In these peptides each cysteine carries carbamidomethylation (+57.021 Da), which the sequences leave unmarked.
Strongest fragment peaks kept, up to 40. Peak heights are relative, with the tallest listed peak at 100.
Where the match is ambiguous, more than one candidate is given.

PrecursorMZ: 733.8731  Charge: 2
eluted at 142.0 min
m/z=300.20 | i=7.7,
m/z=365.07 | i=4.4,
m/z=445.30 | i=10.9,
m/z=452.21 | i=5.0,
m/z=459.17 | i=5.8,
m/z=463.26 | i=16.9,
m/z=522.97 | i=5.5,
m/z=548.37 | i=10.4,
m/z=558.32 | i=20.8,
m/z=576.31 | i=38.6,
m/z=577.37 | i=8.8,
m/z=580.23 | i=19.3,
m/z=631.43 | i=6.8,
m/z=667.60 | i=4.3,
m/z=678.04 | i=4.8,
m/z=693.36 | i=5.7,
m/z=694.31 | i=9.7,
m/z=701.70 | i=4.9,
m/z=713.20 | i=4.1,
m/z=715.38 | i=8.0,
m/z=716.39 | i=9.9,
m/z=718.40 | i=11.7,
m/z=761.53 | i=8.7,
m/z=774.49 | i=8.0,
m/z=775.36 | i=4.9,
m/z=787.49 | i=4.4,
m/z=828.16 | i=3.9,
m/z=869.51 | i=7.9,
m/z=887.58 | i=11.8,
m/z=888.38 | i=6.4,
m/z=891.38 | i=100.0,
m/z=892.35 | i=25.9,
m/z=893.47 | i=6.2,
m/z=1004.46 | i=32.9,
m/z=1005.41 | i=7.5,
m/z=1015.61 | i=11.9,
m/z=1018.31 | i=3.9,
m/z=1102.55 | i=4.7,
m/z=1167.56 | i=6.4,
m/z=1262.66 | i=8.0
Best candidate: SLVYLPTIQSCW
Match probability: 0.99
Modified residues: only the fixed ones
Chemical formula: C68H103N15O19S
Mass error: +2.8 ppm
Backbone bonds with an ion: 8 of 11
Observed mass: 1465.732 Da
Residues the ladder does not order: S1-V3, P6-T7
Labelled peaks:
b3: 300.20
y2: 365.07
b4-H2O: 445.30
y3: 452.21
b4: 463.26
a5: 548.37
b5-H2O: 558.32
b5: 576.31
b5 isotope: 577.37
y4: 580.23
y5: 693.36
b7: 774.49
b7 isotope: 775.36
b8-H2O: 869.51
b8: 887.58
y7: 891.38
y7 isotope: 892.35
y8: 1004.46
y8 isotope: 1005.41
b9: 1015.61
b10: 1102.55
y9: 1167.56
b11: 1262.66

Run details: Sample organism: Homo sapiens. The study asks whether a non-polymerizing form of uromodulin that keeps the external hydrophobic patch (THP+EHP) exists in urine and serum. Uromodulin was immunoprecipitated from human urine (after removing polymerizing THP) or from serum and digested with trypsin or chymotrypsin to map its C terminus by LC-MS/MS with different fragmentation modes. Sample conditions: method: Orbitrap Fusion Lumos, chymotrypsin digest, CID. Protein digestion was performed with chymotrypsin. Tandem mass spectra were obtained by CID. The fragment scans are low resolution (about ±0.5 m/z).